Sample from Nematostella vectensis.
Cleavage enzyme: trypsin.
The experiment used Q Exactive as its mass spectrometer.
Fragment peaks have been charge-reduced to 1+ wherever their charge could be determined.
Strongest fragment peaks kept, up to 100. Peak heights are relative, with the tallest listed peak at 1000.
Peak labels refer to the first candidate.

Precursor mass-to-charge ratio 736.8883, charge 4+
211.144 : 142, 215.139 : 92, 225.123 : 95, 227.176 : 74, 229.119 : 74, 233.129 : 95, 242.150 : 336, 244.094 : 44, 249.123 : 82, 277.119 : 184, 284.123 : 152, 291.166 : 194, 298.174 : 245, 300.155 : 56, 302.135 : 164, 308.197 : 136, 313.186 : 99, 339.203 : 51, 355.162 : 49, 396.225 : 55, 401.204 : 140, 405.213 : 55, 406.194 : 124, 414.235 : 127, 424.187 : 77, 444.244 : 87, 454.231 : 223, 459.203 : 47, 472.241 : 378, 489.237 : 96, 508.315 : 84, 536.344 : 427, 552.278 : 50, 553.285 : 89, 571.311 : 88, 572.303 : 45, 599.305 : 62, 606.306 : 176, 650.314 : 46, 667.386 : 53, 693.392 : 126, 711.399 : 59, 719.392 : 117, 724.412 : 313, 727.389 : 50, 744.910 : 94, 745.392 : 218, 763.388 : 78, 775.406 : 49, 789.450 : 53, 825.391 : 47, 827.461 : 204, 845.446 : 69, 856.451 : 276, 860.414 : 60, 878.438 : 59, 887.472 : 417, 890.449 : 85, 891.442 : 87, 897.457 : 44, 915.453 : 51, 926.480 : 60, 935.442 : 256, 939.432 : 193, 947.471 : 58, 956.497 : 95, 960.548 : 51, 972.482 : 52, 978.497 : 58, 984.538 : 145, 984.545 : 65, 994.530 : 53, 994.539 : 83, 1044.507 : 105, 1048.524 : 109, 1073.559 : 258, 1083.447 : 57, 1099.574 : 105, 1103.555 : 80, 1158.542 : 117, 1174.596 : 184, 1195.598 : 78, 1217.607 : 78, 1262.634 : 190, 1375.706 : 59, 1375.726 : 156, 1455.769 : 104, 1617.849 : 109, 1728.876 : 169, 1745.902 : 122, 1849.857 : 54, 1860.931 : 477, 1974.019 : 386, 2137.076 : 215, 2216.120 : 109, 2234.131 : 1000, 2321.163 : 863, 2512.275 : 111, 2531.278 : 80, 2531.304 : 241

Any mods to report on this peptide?
Negative.

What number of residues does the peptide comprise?
26 residues.

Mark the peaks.
y3 +GSK at 291.166 | y4 +D at 406.194 | y6 +SI at 606.306 | y7 +L at 719.392 | y8 +H at 856.451 | y9 +K at 984.545 | y10 +D at 1099.574 | y11 +Y at 1262.634 | y12 +L at 1375.726 | y13(2+) +L at 744.910 | y14 +E at 1617.849 | y15 +Q at 1745.902 | y16 +D at 1860.931 | y17 +L at 1974.019 | y18 +Y at 2137.076 | y19 +P at 2234.131 | y20 +S at 2321.163 | y22 +PL at 2531.304 | b2 +IQ at 242.150 | b3 +A at 313.186 | b4 +T at 414.235 | b7 +PLS at 711.399 | y15-NH3 at 1728.876 | y17-H2O(2+) at 978.497 | y19-H2O at 2216.120 | b2-NH3 at 225.123 | b4-H2O at 396.225 | b7-H2O at 693.392 | internal-PL at 211.144 | internal-LL at 227.176 | internal-LD at 229.119 | internal-DQ at 244.094 | internal-PLS at 298.174 | internal-PYLD at 489.237

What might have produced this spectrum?
IQATPLSPYLDQELLYDKHLSIDGSK
Conf.: 0.99

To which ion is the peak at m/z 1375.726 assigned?
The peak at m/z 1375.726 is y12: the last 12 residues (LYDKHLSIDGSK), charge 1+.

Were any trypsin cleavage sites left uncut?
n = 1; after K18.

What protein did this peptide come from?
NAD-dependent epimerase/dehydratase domain-containing protein (NEMVEDRAFT_v1g182064, A7RUD0), residues 304 to 329.